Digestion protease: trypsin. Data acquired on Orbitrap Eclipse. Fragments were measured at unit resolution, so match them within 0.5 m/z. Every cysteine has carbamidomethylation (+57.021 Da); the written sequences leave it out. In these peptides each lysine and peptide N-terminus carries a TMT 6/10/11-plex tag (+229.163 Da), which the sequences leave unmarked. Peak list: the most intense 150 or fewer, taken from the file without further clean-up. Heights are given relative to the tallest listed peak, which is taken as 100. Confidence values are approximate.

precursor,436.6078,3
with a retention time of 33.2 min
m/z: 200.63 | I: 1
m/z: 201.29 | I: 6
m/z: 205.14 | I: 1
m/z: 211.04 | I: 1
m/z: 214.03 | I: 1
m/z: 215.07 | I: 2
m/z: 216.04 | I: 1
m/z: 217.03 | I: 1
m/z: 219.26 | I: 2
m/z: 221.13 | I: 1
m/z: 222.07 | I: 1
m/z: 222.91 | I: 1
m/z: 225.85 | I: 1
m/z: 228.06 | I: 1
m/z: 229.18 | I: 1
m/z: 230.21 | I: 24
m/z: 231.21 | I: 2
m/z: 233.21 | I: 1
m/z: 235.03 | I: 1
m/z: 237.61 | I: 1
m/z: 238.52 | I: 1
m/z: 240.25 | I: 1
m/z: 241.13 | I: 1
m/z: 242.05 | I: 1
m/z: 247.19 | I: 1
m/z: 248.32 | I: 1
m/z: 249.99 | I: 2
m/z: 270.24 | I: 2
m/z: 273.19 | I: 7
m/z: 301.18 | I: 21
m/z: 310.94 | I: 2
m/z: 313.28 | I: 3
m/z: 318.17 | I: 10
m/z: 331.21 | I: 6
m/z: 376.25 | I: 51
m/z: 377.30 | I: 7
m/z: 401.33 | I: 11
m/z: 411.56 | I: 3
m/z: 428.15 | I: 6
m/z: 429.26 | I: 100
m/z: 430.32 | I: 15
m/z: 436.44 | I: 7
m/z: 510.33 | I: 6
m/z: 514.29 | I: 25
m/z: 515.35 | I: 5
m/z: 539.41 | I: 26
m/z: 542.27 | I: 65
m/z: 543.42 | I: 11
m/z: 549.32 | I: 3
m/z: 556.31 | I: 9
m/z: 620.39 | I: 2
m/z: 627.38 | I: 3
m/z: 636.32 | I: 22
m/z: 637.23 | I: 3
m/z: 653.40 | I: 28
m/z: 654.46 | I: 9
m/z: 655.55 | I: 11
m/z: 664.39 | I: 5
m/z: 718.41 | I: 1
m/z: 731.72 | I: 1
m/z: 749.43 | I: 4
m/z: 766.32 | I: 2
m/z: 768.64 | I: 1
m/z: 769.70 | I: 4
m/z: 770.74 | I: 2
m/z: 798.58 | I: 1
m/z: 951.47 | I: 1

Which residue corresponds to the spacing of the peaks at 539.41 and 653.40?
The interval measures 113.99 and matches asparagine (N), residue mass 114.04.

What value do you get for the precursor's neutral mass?
Result 1306.802 Da; calc: (m/z − 1.00728) × 3.

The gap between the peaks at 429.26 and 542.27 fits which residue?
Here the gap is 113.01, a match for leucine or isoleucine (L/I) with its residue mass of 113.08.

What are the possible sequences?
AQLLNYK [0.99]

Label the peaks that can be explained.
376.25	y1
539.41	y2
653.40	y3
301.18	b1
429.26	b2
542.27	b3
655.55	b4
636.32	y3-NH3
749.43	y4-NH3
273.19	a1
401.33	a2
514.29	a3
377.30	y1 13C
430.32	b2 13C
543.42	b3 13C
637.23	y3-NH3 13C
654.46	y3 13C

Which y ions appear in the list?
y1, y2 and y3.